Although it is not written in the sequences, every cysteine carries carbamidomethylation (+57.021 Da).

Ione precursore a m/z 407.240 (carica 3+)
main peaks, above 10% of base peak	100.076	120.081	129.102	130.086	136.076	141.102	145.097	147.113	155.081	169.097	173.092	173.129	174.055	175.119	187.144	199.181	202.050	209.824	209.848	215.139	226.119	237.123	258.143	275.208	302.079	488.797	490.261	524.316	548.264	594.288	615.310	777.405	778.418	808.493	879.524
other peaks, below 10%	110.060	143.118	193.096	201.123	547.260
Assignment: ATAPASGLYLKK
Conf.: 99%
Alternative assignments: n/a
Formula: C56H94N14O16
Calculated mass: 1218.6972 Da
Intensity explained: 45%
Bonds covered: 6 of 11
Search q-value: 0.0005
Protein's organism: Liquorilactobacillus hordei
Order taken from the database: A1-T2, S6-L10
Fragment matches: 129.102 y1-H2O; 488.797 y9(2+); 155.081 b2-H2O; 136.076 imm(Y); 145.097 a2; 147.113 y1; 808.493 y7; 879.524 y8; 173.092 b2; 275.208 y2; 130.086 y1-NH3; 226.119 b3-H2O; 258.143 internal SGL; 524.316 y10(2+)

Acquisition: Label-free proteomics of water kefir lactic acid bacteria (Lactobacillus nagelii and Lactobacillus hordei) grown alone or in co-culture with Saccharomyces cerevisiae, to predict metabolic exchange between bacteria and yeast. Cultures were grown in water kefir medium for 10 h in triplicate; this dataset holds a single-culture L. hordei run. Cultures TCA-precipitated, acetone washed, urea lysis with glass-bead disruption, DTT reduction, chloroacetamide alkylation, trypsin digestion, C18 desalting; nanoLC C18 120 min gradient on Q Exactive HF, data-dependent HCD, label-free. Conditions of this sample: organism: Liquorilactobacillus hordei; strain: TMW 1.1822; material: whole culture cells; treatment: none (single culture); time: 10 hour; medium: water kefir medium. Proteins were digested with trypsin. Fragmentation by HCD; spectra measured on Q Exactive HF.